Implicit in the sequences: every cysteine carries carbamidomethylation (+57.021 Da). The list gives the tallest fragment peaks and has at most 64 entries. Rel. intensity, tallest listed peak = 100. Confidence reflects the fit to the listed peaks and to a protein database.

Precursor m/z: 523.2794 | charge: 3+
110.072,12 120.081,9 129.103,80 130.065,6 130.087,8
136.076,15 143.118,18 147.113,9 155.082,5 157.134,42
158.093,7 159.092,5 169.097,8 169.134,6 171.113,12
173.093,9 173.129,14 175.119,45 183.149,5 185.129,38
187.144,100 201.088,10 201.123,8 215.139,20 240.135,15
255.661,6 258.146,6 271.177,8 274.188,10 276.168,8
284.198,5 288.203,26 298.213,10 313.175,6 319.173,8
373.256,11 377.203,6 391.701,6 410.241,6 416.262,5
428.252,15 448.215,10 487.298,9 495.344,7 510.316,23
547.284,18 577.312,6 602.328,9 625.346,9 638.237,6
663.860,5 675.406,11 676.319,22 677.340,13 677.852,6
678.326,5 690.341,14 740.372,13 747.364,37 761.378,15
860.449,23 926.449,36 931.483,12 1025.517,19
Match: TLAEKVWDDHVVR, probability 99%
Modifications: none
Matched intensity: 35%
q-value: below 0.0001
Residues the ladder does not order: T1-L2, A3-E4
What each peak is:
y1 175.119
y2 274.188
y3 373.256
y4 510.316
y4++ 255.661
y5 625.346
y5++ 313.175
y6 740.372
y7 926.449
y8 1025.517
y9++ 577.312
b2 215.139
y1-NH3 158.093
a2 187.144
internal-AEKV 428.252
imm. H 110.072
imm. W 159.092
Probably mixed in: IGLATADDIR/2 at m/z 522.79, with b2 171.113, b3 284.198, y2 288.203, y6 690.341, y7 761.378, y9 931.483

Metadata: This one is from Streptomyces peucetius subsp. caesius. The peptides come from proteins digested with trypsin. Acquisition details: instrument Q Exactive HF, fragmentation HCD.